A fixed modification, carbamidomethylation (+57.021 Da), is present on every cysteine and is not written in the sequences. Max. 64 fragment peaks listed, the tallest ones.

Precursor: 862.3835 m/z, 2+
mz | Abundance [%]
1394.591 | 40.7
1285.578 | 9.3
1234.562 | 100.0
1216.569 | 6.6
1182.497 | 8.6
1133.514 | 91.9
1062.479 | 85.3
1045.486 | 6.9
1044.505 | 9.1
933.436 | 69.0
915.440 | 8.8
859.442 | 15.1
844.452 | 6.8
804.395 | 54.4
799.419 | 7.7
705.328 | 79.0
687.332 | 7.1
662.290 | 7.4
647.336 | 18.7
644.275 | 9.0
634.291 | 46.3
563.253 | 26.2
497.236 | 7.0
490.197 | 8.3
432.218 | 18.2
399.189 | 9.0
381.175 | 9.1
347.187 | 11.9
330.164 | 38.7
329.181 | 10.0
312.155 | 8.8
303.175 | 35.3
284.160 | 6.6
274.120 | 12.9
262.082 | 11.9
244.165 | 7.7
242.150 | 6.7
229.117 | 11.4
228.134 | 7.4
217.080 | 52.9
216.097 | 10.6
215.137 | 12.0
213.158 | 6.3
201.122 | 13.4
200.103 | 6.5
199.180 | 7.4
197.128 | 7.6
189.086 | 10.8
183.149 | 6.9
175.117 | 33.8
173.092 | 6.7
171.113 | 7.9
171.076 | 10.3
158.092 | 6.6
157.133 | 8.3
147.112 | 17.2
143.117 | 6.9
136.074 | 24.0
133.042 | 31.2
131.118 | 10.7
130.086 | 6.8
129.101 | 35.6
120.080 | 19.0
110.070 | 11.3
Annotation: 175.12 [y1] | 303.18 [y2] | 432.22 [y3] | 563.25 [y4] | 634.29 [y5] | 705.33 [y6] | 804.40 [y7] | 933.44 [y8] | 1062.48 [y9] | 1133.51 [y10] | 1234.56 [y11] | 1394.59 [y12] | 217.08 [b2] | 330.16 [b3] | 490.20 [b4] | 158.09 [y1-17] | 312.16 [b3-18] | 189.09 [a2] | 143.12 [internal VA-28] | 171.11 [internal VA] | 173.09 [internal TA] | 201.12 [internal DL-28] | 229.12 [internal DL] | 242.15 [internal VAA] | 262.08 [internal CT] | 274.12 [internal LC] | 133.04 [imm C(cam)]
Assignment: TDLCTAEEVAAMEQR (confidence 99%)
Calculated mass: 1722.7553 Da; Bonds covered: 13 of 14; Measured neutral mass: 1722.752 Da; Residues whose order the peaks leave open: T1-D2

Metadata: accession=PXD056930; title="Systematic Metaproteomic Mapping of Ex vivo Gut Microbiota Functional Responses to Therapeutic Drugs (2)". Sample details: organism: human gut metagenome; material: feces (ex vivo cultured gut microbiota). Proteins were proteolysed with trypsin. The instrument in this experiment was Orbitrap Exploris 480; ions were fragmented by HCD.